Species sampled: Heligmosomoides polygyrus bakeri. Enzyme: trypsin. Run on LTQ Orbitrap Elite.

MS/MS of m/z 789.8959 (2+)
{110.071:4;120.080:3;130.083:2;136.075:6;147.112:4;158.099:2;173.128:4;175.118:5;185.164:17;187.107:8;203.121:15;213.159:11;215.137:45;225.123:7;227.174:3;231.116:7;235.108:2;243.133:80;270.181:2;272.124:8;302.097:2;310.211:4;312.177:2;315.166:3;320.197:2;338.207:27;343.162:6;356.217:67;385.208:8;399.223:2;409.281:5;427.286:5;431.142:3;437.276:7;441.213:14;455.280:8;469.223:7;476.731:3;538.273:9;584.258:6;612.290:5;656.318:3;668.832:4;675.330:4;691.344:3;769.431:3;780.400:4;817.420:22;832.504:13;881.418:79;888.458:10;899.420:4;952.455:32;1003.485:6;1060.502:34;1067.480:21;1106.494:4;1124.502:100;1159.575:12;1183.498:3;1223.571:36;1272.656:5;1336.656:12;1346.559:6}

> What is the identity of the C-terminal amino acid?
R, arginine.

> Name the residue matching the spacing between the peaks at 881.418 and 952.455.
The spacing comes out at 71.037. That corresponds to alanine (A), residue mass 71.037.

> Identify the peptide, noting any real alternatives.
Q(deam)ILVGDAPSLDM(ox)FR [99%]

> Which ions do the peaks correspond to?
1124.502 y_10+ | 243.133 b_2+ | 881.418 y_7+ | 356.217 b_3+ | 215.137 a_2+ | 1223.571 y_11+ | 1060.502 y_10-CH4SO+ | 952.455 y_8+ | 338.207 b_3-H2O+ | 817.420 y_7-CH4SO+ | 1067.480 y_9+ | 185.164 internal LV-CO | 441.213 y_7++ | 1336.656 y_12+ | 1159.575 y_11-CH4SO+ | 213.159 internal LV | 888.458 y_8-CH4SO+ | 272.124 internal VGD | 385.208 internal LVGD | 225.123 b_2-H2O+ | 437.276 b_4-H2O+ | 469.223 y_3+ | 343.162 internal VGDA | 1003.485 y_9-CH4SO+ | 175.118 y_1+ | 612.290 y_11++ | 1272.656 y_12-CH4SO+ | 668.832 y_12++ | 1106.494 y_10-H2O+ | 227.174 internal IL | 120.080 immonium F | 476.731 y_8++ | 270.181 internal LVG

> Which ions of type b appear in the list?
b2 and b3.

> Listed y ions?
y1, y3, y7, y8, y9, y10, y11 and y12.

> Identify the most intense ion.
That peak, m/z 1124.502, is y_10+: the last 10 residues (GDAPSLDMFR), charge 1+.